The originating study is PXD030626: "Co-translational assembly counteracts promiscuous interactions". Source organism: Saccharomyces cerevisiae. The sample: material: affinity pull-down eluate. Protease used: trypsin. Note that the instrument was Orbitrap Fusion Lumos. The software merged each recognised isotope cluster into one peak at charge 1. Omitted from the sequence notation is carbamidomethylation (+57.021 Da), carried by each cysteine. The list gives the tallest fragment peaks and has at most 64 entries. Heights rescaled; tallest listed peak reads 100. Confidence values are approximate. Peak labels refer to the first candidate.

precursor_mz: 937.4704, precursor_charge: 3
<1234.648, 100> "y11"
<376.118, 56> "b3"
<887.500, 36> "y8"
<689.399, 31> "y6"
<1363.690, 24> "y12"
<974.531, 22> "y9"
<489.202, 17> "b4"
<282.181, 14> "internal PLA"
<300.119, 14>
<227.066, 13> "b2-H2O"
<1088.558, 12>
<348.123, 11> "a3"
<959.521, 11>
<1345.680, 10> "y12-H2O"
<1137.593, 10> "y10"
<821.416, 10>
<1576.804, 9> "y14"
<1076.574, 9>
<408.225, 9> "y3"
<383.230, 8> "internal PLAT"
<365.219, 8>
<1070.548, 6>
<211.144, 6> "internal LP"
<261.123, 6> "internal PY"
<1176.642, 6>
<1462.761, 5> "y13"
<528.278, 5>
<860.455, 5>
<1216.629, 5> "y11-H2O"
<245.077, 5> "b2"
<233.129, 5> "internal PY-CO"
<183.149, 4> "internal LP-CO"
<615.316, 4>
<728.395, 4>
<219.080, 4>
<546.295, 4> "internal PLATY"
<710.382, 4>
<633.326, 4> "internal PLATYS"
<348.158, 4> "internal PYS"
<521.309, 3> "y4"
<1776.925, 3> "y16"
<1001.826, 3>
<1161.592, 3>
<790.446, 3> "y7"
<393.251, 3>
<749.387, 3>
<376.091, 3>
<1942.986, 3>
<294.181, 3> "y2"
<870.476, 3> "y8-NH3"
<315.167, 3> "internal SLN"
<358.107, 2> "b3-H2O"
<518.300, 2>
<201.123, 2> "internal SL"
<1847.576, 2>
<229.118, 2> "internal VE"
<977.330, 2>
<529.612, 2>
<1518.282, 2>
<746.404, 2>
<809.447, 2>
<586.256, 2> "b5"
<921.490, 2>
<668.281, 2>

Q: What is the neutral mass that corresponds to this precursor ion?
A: A neutral mass of 2809.389 Da follows from (m/z − 1.00728) × 3.

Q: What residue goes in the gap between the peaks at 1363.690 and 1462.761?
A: The interval measures 99.071 and matches valine (V), residue mass 99.068.

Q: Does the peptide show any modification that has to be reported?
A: Yes, this peptide has acetylation on the N-terminus.

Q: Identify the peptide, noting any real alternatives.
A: [+42.0106]-SDMLPLATYSLNVEPYSPTPALNFK
How sure: confident, 99%